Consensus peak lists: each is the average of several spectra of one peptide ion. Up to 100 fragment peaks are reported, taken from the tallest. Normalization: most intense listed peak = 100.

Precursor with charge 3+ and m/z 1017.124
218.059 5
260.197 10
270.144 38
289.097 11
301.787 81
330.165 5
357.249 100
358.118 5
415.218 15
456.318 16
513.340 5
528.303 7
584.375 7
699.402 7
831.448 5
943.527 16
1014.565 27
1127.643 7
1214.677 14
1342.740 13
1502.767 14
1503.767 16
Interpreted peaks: 260.197 is y2 +IK; 357.249 is y3 +P; 456.318 is y4 +V; 513.340 is y5 +G; 584.375 is y6 +A; 699.402 is y7 +D; 943.527 is y9 +LM; 1014.565 is y10 +A; 1127.643 is y11 +L; 1214.677 is y12 +S; 1342.740 is y14 +GA; 1502.767 is y15 +C(+57.02); 330.165 is b3 +SEI; 218.059 is internal-C(+57.02)G; 289.097 is internal-C(+57.02)GA; 1503.767 is y15 13C
Matches:
1. SEITES(+79.97)NGSSSMASVC(+57.02)GASLALMDAGVPIK: 0.15
2. SEITESNGS(+79.97)SSMASVC(+57.02)GASLALMDAGVPIK: 0.15
3. SEITESNGSS(+79.97)SMASVC(+57.02)GASLALMDAGVPIK: 0.15
4. SEITESNGSSS(+79.97)MASVC(+57.02)GASLALMDAGVPIK: 0.15

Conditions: This one is from Escherichia coli. These are HCD spectra.